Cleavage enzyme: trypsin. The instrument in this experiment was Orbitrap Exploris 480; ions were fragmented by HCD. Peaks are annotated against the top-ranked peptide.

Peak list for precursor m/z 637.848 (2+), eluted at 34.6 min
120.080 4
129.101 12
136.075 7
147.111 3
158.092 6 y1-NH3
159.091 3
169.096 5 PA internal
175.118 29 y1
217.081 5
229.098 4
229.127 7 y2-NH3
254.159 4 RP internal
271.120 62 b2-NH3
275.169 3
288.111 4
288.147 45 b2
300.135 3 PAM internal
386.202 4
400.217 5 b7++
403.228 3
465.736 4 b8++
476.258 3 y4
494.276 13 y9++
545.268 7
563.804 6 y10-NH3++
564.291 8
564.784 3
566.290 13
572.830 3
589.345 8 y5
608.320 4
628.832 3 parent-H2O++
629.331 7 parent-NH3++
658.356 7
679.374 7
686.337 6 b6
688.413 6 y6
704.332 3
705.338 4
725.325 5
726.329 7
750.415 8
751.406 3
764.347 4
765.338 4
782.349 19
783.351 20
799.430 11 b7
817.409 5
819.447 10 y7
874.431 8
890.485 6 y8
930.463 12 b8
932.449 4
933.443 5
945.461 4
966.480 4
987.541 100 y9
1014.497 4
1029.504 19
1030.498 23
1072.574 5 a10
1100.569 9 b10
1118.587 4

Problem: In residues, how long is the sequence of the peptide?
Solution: It has 11 residues.

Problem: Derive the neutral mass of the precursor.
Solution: 1273.681 Da, from (m/z − 1.00728) × 2.

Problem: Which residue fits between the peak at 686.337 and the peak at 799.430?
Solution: With a residue mass of 113.084, leucine or isoleucine (L/I) matches the gap of 113.093.

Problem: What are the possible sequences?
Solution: MRPAMVLMVAR 0.99

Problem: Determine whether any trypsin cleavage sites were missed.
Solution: No missed sites.

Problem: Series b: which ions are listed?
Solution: b2, b6, b7, b8 and b10.

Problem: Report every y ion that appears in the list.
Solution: y1, y4, y5, y6, y7, y8 and y9.